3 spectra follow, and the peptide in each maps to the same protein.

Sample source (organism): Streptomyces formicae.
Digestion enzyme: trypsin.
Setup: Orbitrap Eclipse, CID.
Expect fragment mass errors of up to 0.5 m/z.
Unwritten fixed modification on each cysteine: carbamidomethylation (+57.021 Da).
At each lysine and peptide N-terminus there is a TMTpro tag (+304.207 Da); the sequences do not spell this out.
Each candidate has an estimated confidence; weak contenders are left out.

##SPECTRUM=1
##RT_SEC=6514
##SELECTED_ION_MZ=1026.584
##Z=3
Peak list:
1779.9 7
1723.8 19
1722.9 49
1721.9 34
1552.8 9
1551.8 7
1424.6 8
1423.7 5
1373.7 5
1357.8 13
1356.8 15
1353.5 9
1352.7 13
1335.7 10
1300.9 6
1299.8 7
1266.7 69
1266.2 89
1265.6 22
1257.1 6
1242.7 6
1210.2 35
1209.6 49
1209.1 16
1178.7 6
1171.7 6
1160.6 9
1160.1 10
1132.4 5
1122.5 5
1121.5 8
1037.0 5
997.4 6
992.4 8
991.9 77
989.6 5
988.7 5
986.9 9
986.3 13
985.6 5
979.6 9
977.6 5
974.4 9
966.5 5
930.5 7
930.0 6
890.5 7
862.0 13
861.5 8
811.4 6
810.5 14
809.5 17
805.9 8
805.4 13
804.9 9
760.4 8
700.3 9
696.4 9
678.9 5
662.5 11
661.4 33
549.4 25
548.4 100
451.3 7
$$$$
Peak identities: y1 +K at 451.3, y2 +P at 548.4, y3 +I at 661.4, y4 +V at 760.4, y6 +DL at 988.7, y9 +PTL at 1299.8, y10 +G at 1356.8, y10^2 at 678.9, b6 at 930.5, b10 at 1352.7, b11 +A at 1423.7, b12 +Q at 1551.8, b13^2 +G at 805.4, b14 +I at 1721.9, b14^2 at 861.5, b21^2 at 1209.6, b22^2 +I at 1266.2, b9-H2O at 1171.7, y2 isotope at 549.4, y3 isotope at 662.5, y9 isotope at 1300.9, b10 isotope at 1353.5, y10 isotope at 1357.8
Call: PAGLTWMAGYAQGIGPTLDLVIPK (very strong)

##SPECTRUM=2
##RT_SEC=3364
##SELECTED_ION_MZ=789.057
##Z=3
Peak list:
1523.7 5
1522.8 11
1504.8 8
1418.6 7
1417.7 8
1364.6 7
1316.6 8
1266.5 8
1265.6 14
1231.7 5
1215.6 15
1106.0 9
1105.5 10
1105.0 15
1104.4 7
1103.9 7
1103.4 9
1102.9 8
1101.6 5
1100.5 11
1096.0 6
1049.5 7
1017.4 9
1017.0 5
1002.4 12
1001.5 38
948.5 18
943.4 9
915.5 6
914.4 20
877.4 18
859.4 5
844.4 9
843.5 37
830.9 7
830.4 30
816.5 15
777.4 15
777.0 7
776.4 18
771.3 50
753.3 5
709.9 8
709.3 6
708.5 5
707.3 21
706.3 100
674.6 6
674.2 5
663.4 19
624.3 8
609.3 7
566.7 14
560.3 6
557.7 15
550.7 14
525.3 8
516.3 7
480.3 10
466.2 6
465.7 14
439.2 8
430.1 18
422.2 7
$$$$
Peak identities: y4 at 480.3, y5 +E at 609.3, y6 +P at 706.3, y7 +H at 843.5, y7^2 at 422.2, y8 +A at 914.4, y9 +S at 1001.5, y10 +V at 1100.5, y10^2 at 550.7, y11 +D at 1215.6, y12 +T at 1316.6, y13 +T at 1417.7, y13^2 at 709.3, b3 +END at 663.4, b4 +I at 776.4, b5 +T at 877.4, b6 +A at 948.5, b7 +T at 1049.5, b9 +TD at 1265.6, b10 +V at 1364.6, b12 +SA at 1522.8, b13^2 +H at 830.4, b15^2 +PE at 943.4, b16^2 +F at 1017.4, b18^2 +AS at 1096.0, b5-H2O at 859.4, b9-H2O^2 at 624.3, b12-H2O at 1504.8, y6 isotope at 707.3, y7 isotope at 844.4, y8 isotope at 915.5, y9 isotope at 1002.4, y10 isotope at 1101.6, b9 isotope at 1266.5, y13 isotope at 1418.6, b12 isotope at 1523.7
Call: ENDITATTDVSAHPEFASR (very strong)

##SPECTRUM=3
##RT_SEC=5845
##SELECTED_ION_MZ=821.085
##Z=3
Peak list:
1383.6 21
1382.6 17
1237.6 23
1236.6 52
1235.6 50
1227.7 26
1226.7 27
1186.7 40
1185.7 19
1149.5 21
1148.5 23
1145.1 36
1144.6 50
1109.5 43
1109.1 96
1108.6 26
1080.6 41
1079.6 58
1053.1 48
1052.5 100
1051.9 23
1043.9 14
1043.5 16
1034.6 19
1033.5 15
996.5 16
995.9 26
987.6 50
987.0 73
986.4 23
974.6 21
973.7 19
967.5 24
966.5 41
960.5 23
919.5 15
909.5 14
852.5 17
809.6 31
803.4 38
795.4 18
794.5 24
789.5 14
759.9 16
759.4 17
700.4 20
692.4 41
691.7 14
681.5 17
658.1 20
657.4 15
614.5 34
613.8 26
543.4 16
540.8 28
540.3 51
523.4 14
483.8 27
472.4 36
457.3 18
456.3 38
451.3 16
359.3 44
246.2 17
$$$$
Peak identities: y2 +AR at 246.2, y3 +L at 359.3, y4 +L at 472.4, y5 +A at 543.4, y7 +DT at 759.4, y8 +C at 919.5, y9 +N at 1033.5, y10 +D at 1148.5, y11 +S at 1235.6, y12 +F at 1382.6, y12^2 at 691.7, b2 +FA at 523.4, b4 +TG at 681.5, b5 +I at 794.5, b7 +DG at 966.5, b7^2 at 483.8, b8 +L at 1079.6, b9 +F at 1226.7, b10^2 +S at 657.4, b17^2 at 1051.9, b18^2 +L at 1108.6, b19^2 +A at 1144.6, y19-H2O^2 at 996.5, b6 or b14^2 at 909.5, b7 isotope at 967.5, b8 isotope at 1080.6, b9 isotope at 1227.7
Call: FATGIDGLFSDNCDTALLAR (very strong)

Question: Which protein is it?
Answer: glycerophosphodiester phosphodiesterase (KY5_1352c, A0A291Q3N0).

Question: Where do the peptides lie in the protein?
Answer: ENDITATTDVSAHPEFASR (109-127), PAGLTWMAGYAQGIGPTLDLVIPK (286-309), FATGIDGLFSDNCDTALLAR (368-387).

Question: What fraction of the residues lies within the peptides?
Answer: 63 of 393 residues (16%).